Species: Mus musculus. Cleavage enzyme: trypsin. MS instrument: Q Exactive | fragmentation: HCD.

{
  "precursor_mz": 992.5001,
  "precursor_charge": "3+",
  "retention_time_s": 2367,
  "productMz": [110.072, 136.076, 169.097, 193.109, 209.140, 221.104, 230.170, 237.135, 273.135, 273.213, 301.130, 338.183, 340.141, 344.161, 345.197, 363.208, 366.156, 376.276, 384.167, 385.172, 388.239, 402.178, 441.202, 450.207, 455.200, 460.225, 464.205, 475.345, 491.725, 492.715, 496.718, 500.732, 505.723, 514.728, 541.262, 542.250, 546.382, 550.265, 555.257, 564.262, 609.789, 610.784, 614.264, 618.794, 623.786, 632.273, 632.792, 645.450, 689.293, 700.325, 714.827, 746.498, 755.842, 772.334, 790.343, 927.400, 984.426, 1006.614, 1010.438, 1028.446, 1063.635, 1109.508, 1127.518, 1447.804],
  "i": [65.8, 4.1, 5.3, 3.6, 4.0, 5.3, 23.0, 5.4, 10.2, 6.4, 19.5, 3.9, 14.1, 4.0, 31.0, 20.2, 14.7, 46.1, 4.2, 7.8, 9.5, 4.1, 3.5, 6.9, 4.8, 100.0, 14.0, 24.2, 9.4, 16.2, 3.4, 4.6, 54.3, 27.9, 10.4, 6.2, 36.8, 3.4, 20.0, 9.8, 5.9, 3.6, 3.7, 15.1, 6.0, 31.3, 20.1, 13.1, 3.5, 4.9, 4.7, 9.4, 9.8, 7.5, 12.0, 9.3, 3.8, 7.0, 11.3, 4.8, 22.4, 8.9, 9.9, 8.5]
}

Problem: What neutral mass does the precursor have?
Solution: Taking the proton mass 1.00728 off the m/z and then multiplying by 3 gives 2974.478 Da.

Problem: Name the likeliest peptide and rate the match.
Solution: (+229.16)-DN(+0.98)GDGTHTVHYTPATDGPYTVAVK(+229.16)
P(correct): 99%
Could also be: nothing close

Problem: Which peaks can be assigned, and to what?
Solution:
460.225 b2
110.072 H immonium
505.723 b8-18^2
376.276 y1
546.382 y3
632.273 b4
345.197 b1
514.728 b8^2
475.345 y2
230.170 cleaved tag
1063.635 y8
632.792 b10^2
555.257 b9-18^2
301.130 internal HY
464.205 b7^2
645.450 y4
790.343 b6
1010.438 b8-18
273.135 internal HY-28
1127.518 b9
755.842 b12-18^2
564.262 b9^2
746.498 y5
927.400 b7
1109.508 b9-18
1447.804 y12
385.172 internal PATD
772.334 b6-18
1006.614 y7
623.786 b10-18^2
237.135 internal VH
169.097 internal PA
1028.446 b8
455.200 b7-18^2
384.167 internal HYT-18
136.076 Y immonium
402.178 internal HYT
209.140 internal VH-28
338.183 internal HTV
614.264 b4-18
689.293 b5

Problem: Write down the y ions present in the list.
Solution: y1, y2, y3, y4, y5, y7, y8 and y12.